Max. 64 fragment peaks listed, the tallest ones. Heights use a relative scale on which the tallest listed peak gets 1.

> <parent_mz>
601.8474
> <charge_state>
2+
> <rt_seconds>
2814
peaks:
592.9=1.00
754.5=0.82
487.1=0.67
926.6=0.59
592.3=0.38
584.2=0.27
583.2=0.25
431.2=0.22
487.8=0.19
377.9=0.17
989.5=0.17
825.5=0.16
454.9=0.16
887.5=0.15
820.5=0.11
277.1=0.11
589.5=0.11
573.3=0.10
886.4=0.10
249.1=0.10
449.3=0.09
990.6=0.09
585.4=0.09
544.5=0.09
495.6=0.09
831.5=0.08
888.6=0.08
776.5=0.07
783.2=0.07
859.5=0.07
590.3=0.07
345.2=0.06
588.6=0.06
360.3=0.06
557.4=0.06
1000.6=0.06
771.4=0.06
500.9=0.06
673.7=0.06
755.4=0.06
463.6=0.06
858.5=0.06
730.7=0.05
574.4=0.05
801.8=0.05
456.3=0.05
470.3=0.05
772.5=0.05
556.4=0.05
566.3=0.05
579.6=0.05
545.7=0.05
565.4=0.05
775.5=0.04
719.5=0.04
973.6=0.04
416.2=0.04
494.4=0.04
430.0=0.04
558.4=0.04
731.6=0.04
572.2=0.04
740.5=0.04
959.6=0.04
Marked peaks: 249.1 is a2+, 277.1 is b2+, 345.2 is y3+, 360.3 is b3-H2O+, 377.9 is y7++, 431.2 is b4-H2O+, 449.3 is b4+, 454.9 is y9-H2O++, 592.9 is parent-H2O++, 754.5 is y7+, 755.4 is y7+ M+1, 825.5 is y8+, 858.5 is b8+, 926.6 is y9+, 1000.6 is a10+
Best candidate: YLTAPQAILGR
How sure: good
Theoretical neutral mass: 1201.6819 Da
Error: -1.4 ppm
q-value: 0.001
Order not fixed by the main ion series: Y1-L2, P5-I8, L9-R11

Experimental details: Sample details: run type: fraction series; organism: Methanosaeta and Candidatus Velamenicoccus archaeovorus (enrichment culture); material: cells; medium: methanogenic medium with limonene as carbon source; extract: 10 000 S pellet (10kS cells); fraction: gel slice 02. The enzyme used for digestion was trypsin. Tandem mass spectra were obtained on LTQ Orbitrap Velos by means of CID fragmentation. Low-resolution MS/MS; allow 0.5 m/z on fragment masses.